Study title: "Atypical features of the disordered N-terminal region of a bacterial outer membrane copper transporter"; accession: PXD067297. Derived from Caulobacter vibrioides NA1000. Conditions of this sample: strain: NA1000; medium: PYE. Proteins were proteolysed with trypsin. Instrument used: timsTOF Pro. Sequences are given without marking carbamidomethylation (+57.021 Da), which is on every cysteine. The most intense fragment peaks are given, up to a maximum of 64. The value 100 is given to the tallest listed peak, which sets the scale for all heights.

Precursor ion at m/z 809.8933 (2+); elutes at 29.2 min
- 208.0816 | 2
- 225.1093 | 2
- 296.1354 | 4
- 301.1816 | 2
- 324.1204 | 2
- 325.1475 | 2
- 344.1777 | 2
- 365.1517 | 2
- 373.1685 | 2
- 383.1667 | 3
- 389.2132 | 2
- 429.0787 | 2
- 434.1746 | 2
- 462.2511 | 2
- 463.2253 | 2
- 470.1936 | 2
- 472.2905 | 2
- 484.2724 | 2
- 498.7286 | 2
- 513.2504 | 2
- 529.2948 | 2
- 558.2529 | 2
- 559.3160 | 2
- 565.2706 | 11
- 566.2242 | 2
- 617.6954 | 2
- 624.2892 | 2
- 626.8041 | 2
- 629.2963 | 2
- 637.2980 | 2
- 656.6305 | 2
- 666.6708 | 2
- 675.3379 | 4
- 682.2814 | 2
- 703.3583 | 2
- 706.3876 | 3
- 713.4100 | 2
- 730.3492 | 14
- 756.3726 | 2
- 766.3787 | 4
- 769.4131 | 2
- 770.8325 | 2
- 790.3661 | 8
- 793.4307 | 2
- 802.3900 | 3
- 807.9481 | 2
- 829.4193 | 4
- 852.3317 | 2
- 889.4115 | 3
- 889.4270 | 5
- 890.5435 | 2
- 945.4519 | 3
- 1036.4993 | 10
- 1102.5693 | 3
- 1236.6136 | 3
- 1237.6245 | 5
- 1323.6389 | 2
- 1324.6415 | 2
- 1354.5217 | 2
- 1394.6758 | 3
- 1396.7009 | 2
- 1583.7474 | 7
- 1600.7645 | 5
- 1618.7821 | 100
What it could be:
1) SHASSLFVDVNTDAR [high, 99%]
Modifications: none
Molecular formula: C68H107N21O25
Monoisotopic mass: 1617.7747 Da
Mass error: -1.6 ppm
Explained intensity: 65%
Peptide ends: one end was not made by the enzyme
Order not fixed by the main ion series: V10-R15
Peak assignments: y(6) 675.3379; y(7) 790.3661; y(8) 889.4270; y(9) 1036.4993; y(11) 1236.6136; y(12) 1323.6389; y(13) 1394.6758; y(14)^2+ 766.3787; b(3) 296.1354; b(4) 383.1667; b(5) 470.1936; b(7) 730.3492; b(8) 829.4193; y(5)-H2O 558.2529; b(4)-H2O 365.1517; b(6)-H2O 565.2706; b(10)-H2O^2+ 513.2504; parent 1618.7821; y(12) M+1 1324.6415